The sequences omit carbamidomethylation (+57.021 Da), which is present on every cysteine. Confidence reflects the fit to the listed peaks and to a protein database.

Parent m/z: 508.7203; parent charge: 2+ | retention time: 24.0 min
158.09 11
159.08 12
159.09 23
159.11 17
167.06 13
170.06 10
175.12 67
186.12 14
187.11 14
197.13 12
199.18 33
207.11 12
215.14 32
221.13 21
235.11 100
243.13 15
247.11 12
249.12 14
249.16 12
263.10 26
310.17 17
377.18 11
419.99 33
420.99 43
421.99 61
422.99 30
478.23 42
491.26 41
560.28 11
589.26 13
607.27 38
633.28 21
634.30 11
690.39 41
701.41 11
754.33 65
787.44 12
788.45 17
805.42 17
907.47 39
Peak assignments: 175.12 [y1] | 377.18 [y3] | 478.23 [y4] | 607.27 [y5] | 754.33 [y6] | 263.10 [b2] | 158.09 [y1-NH3] | 589.26 [y5-H2O] | 235.11 [a2]
Candidate: DFFETSDR [99%]
Formula: C44H61N11O17
Monoisotopic mass: 1015.4247 Da
Precursor mass error: +1.3 ppm
Share of listed intensity explained: 36%
Observed mass: 1015.426 Da
Residues the ladder does not order: D1-F2, S6-D7

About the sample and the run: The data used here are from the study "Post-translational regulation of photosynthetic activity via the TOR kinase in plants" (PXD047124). Sample species: Nicotiana benthamiana. Conditions of this sample: material: leaf; treatment: biotin labelling; time: 30 min; extract: streptavidin enrichment of biotinylated proteins. Protease used: trypsin. Acquisition details: instrument Q Exactive, fragmentation HCD.